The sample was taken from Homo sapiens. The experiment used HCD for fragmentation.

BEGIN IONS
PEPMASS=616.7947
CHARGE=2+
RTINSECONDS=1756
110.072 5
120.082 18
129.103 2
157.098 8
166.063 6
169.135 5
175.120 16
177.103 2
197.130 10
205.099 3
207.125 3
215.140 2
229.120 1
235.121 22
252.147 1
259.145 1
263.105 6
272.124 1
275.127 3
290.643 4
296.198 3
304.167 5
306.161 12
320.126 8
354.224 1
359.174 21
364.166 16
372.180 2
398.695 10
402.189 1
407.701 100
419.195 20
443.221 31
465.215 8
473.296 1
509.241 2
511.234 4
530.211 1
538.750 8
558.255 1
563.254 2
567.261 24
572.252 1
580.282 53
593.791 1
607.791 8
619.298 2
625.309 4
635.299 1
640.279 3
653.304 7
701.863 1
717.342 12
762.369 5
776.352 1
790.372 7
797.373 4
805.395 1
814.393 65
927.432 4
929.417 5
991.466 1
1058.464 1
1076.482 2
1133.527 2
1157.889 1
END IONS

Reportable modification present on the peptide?
No, none to report.

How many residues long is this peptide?
Peptide length = 10 residues.

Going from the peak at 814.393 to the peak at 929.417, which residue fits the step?
The spacing of 115.024 matches aspartate (D), whose residue mass is 115.027.

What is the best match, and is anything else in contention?
VGFDPHHHMR (prob. 99%)

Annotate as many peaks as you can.
y1 (175.120); y2 (306.161); y3 (443.221); y4 (580.282); y5 (717.342); y5++ (359.174); y6 (814.393); y6++ (407.701); y7 (929.417); y7++ (465.215); y8 (1076.482); y8++ (538.750); y9++ (567.261); b2 (157.098); b3 (304.167); b4 (419.195); b6 (653.304); b7 (790.372); b8 (927.432); b9 (1058.464); y4-NH3 (563.254); y6-NH3 (797.373); y9-H2O++ (558.255); b6-H2O (635.299); a2 (129.103); a6 (625.309); a7 (762.369); p-H2O++ (607.791); internal GF-CO (177.103); internal GF (205.099); internal PH-CO (207.125); internal PH (235.121); internal FD (263.105); internal HH (275.127); internal GFD (320.126); internal PHH (372.180); internal PHHH (509.241); internal PHHHM (640.279); Imm-H (110.072); Imm-F (120.082)

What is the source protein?
Transducin-like enhancer protein 4 (TLE4, Q04727), residues 422 to 431.

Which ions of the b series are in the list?
b2, b3, b4, b6, b7, b8 and b9.

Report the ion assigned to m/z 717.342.
The ion y5 accounts for m/z 717.342: the last 5 residues (HHHMR), charge 1+.

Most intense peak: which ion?
m/z 407.701 is y6++: the last 6 residues (PHHHMR), charge 2+.